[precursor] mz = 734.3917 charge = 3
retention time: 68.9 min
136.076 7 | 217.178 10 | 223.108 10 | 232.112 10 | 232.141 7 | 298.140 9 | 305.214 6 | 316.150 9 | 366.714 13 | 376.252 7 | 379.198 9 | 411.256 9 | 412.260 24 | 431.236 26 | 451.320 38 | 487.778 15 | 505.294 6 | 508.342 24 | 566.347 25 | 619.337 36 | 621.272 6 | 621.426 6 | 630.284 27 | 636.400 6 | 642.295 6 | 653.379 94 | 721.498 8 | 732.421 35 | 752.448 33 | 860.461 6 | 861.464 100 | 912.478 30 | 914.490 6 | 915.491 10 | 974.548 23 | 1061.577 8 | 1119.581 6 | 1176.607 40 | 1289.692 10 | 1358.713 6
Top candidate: (+304.21)-AENLELSDLC(+57.02)VSDK(+304.21) (99%)
Calculated mass: 2200.1542 Da | Intensity explained: 67% | Cleavages seen: 13 of 13
Fragment annotation:
298.140: internal-LSD-H2O
305.214: whole tag
316.150: internal-LSD
376.252: b1
451.320: y1
505.294: b2
566.347: y2
619.337: b3
653.379: y3
732.421: b4
752.448: y4
861.464: b5
912.478: y5
974.548: b6
1061.577: b7
1176.607: b8
1289.692: b9

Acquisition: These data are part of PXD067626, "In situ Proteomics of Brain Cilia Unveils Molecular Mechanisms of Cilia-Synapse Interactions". Source species: Mus musculus. Sample conditions: extract: streptavidin-enriched biotinylated proteins; fraction: fraction 5. Proteins were digested with trypsin. The spectra were recorded with HCD fragmentation.